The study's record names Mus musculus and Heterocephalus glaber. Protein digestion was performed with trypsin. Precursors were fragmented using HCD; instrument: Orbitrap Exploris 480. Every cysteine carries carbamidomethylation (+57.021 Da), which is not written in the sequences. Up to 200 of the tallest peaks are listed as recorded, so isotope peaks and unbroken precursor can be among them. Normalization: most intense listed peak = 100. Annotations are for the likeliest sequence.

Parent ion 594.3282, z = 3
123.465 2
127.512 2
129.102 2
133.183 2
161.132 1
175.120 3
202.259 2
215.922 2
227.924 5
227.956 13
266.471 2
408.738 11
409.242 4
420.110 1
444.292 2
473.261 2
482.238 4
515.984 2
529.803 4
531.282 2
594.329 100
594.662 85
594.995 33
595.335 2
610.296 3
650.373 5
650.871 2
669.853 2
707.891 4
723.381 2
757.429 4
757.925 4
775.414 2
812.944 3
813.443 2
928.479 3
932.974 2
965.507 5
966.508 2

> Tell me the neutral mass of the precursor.
With 1.00728 as the proton mass, (m/z − 1.00728) × 3 = 1779.963 Da.

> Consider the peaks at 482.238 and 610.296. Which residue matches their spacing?
Gap of 128.058 observed, consistent with residue mass 128.059 for glutamine (Q).

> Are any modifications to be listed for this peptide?
Yes, it has cyclisation to pyroglutamate on the N-terminus.

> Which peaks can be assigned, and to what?
175.120 = y1; 408.738 = y7++; 409.242 = y7++ 13C; 444.292 = y4; 473.261 = y8++; 482.238 = b4; 529.803 = y9++; 594.329 = parent+++; 594.662 = parent+++ 13C; 594.995 = parent+++ 13C2; 595.335 = parent+++ 13C3; 610.296 = b5; 650.373 = y11++; 650.871 = y11++ 13C; 707.891 = y12++; 723.381 = b6; 757.429 = y13++; 757.925 = y13++ 13C; 775.414 = b13++; 928.479 = y8-NH3; 965.507 = b8; 966.508 = b8 13C

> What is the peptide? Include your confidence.
1. (-17.03)-QRVDQILETRDVIGR 99%

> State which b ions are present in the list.
b4, b5, b6, b8 and b13.

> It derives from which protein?
Integrin alpha-7 (GW7_15787, G5BBA8, Heterocephalus glaber), residues 148 to 162; it is shared, with other genes numbering 1.

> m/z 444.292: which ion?
That's y4 at m/z 444.292, in other words the last 4 residues (VIGR), charge 1+.

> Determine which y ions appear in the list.
y1, y4, y7, y8, y9, y11, y12 and y13.